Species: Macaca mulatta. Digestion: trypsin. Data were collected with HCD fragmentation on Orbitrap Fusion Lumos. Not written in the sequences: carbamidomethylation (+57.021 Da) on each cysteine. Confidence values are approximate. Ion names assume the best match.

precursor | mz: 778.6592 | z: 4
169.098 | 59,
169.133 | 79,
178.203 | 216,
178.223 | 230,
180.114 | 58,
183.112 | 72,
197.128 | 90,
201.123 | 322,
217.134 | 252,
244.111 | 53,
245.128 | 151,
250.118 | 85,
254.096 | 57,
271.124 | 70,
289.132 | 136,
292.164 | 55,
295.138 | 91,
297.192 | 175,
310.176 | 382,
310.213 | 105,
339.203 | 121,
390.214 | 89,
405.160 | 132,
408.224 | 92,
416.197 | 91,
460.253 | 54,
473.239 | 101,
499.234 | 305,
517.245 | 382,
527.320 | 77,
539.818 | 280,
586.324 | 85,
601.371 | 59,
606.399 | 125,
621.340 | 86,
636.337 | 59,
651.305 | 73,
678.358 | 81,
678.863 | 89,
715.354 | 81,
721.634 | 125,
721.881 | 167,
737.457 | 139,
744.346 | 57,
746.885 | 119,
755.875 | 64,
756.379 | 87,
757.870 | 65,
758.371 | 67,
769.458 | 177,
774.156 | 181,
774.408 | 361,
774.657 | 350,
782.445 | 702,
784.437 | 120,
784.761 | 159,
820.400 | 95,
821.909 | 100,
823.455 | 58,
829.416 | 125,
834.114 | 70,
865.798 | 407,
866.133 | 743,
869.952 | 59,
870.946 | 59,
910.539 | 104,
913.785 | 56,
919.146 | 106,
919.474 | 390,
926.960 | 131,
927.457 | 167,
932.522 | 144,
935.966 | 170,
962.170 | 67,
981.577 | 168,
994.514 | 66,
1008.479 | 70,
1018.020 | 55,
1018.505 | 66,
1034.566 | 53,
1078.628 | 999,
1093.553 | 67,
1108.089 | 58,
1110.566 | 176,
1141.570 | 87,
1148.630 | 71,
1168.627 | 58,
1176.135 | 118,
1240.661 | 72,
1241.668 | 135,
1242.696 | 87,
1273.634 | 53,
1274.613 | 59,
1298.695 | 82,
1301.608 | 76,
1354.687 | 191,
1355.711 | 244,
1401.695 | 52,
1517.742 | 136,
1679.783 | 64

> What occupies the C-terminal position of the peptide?
Residue: lysine (K).

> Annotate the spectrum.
[(310.176, "y2"), (473.239, "y3"), (586.324, "y4"), (782.445, "y6"), (910.539, "y7"), (981.577, "y8"), (1078.628, "y9"), (539.818, "y9(2+)"), (1176.135, "y20(2+)"), (865.798, "y22(3+)"), (919.146, "y23(3+)"), (721.634, "y24(4+)"), (517.245, "b4"), (755.875, "b13(2+)"), (829.416, "b14(2+)"), (935.966, "b16(2+)"), (292.164, "y2-H2O"), (1240.661, "y21-H2O(2+)"), (339.203, "b3-H2O"), (499.234, "b4-H2O"), (250.118, "b4-H2O(2+)"), (744.346, "b6-NH3"), (1110.566, "b9-NH3"), (820.400, "b14-H2O(2+)"), (926.960, "b16-H2O(2+)"), (927.457, "b16-NH3(2+)"), (201.123, "a2"), (774.156, "p-H2O(4+)"), (774.408, "p-NH3(4+)"), (169.098, "int PA"), (169.133, "int PV-CO"), (197.128, "int PV"), (217.134, "int PF-CO"), (245.128, "int PF"), (289.132, "int KC"), (297.192, "int PAK"), (310.213, "int PVL"), (405.160, "int CPF"), (460.253, "int YPAK"), (606.399, "int PAKPVL"), (636.337, "int PVLYY"), (721.881, "y24(4+)+i"), (756.379, "b13(2+)+i"), (774.657, "p-NH3(4+)+i"), (866.133, "y22(3+)+i")]

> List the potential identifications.
EVKCPFPLRPDNGFVNYPAKPVLYYK
Chance of being right: 0.99
Close rivals: -